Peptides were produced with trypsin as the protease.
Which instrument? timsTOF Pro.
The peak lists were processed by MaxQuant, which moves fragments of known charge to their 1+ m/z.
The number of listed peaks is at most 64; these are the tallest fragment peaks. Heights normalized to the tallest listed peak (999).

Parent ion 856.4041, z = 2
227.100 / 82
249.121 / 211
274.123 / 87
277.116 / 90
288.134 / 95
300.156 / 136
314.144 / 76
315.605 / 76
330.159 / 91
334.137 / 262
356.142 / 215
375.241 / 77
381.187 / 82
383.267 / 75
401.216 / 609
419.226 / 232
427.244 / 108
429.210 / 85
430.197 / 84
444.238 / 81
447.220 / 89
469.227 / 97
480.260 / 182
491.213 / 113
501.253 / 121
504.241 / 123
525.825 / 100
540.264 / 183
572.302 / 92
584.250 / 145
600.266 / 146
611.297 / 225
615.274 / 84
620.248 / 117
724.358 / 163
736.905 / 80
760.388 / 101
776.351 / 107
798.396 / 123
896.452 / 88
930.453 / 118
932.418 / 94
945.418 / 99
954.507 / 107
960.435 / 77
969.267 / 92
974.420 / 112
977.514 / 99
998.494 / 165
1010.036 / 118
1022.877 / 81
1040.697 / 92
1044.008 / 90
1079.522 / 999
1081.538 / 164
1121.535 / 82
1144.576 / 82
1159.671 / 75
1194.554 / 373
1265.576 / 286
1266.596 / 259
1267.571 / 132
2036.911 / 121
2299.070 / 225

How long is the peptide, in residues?
14 residues in total.

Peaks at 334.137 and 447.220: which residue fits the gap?
The two peaks differ by 113.083; this matches leucine or isoleucine (L/I), residue mass 113.084.

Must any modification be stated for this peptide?
No modifications to list.

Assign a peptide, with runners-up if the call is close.
EFGIADPEEIMWFK
Match confidence: 0.99

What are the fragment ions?
249.121 a2, 277.116 b2, 334.137 b3, 356.142 int(PEE), 419.226 a4, 429.210 b4-H2O, 447.220 b4, 469.227 int(PEEI), 480.260 y3, 540.264 y8 2+, 600.266 int(PEEIM), 611.297 y4, 615.274 b6-H2O, 1079.522 y8, 1194.554 y9, 1265.576 y10

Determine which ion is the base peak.
Peak at m/z 1079.522, assigned y8: the last 8 residues (PEEIMWFK), charge 1+.

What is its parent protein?
Peroxisomal acyl-coenzyme A oxidase 1 (Acox1, Q9R0H0), residues 76 to 89; the same sequence is also encoded elsewhere (other genes: 1).